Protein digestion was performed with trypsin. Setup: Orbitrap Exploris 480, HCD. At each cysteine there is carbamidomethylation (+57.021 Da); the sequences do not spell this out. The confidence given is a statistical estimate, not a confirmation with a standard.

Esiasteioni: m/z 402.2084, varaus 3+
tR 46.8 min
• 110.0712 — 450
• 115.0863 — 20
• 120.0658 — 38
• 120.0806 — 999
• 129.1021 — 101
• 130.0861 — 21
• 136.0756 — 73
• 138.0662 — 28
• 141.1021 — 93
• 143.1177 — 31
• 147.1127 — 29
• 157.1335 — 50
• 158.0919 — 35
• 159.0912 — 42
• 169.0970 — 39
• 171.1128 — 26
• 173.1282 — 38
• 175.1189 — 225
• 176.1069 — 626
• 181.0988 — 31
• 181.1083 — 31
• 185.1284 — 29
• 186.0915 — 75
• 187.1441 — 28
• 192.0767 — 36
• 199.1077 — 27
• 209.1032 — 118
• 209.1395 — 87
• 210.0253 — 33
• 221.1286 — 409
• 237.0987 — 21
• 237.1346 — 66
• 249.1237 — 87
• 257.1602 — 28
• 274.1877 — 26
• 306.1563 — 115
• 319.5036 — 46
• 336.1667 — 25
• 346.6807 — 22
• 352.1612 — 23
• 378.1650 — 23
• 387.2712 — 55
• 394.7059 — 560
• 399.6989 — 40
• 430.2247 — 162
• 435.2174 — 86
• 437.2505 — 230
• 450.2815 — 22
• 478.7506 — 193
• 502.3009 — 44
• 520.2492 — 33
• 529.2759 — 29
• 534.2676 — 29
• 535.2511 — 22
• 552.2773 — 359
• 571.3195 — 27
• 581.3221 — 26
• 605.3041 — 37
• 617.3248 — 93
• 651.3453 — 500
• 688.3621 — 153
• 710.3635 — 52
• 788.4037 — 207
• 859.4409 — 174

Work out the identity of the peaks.
immonium F (120.0806), y6 2+ (394.7059), y5 (651.3453), immonium H (110.0712), a2 (221.1286), y4 (552.2773), y3 (437.2505), y1 (175.1189), y6 (788.4037), y8 2+ (478.7506), y7 (859.4409), y7 2+ (430.2247), int AH (209.1032), int PAH (306.1563), int PA-CO (141.1021), int HV-CO (209.1395), b2 (249.1237), immonium Y (136.0756), int HV (237.1346), y8 3+ (319.5036), int PA (169.0970), y1-NH3 (158.0919), int PAHVD (520.2492), int TP-H2O (181.0988), int AH-CO (181.1083), y9 2+ (529.2759), y4-H2O (534.2676), y2-NH3 (257.1602), int TP (199.1077), int TP-CO (171.1128), y2 (274.1877), int HVD (352.1612), int VDY (378.1650), y4-NH3 (535.2511)

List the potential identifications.
FTPAHVDYVR
ID confidence: secure
Likely co-fragmented peptide: IADDVLR (2+), giving b2 (185.1284), y3 (387.2712), y4 (502.3009), y5 (617.3248), y6 (688.3621)